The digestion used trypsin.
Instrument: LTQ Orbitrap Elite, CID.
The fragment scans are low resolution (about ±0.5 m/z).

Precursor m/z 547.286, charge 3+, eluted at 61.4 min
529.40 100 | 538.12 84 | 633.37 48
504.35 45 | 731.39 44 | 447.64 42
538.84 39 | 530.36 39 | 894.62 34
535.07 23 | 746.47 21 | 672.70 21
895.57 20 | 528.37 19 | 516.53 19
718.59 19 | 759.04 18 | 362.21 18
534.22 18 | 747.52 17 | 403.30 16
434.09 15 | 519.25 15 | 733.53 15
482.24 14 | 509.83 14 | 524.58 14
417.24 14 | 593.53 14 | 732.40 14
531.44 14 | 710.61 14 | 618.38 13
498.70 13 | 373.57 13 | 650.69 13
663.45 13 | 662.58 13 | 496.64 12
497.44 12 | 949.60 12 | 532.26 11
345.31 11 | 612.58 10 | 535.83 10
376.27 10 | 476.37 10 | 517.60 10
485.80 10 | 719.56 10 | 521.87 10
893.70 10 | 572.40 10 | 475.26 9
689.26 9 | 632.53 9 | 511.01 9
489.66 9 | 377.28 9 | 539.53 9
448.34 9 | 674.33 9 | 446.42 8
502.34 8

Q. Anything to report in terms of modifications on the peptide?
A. Modifications to report: none.

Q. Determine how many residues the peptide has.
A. Length: 14 residues.

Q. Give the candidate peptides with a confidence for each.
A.
1) VHLENPGFISELER: 0.99

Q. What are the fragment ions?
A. 417.24: y3, 447.64: y7 2+ or b8 2+, 504.35: b9 2+, 524.58: y9 2+, 538.84: b10-H2O 2+, 593.53: b5, 612.58: b11 2+, 633.37: y5, 733.53: b13 2+, 746.47: y6, 893.70: y7, 894.62: b8, 895.57: b8 M+1

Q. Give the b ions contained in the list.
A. b5, b8, b9, b11 and b13.

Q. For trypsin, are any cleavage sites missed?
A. None present.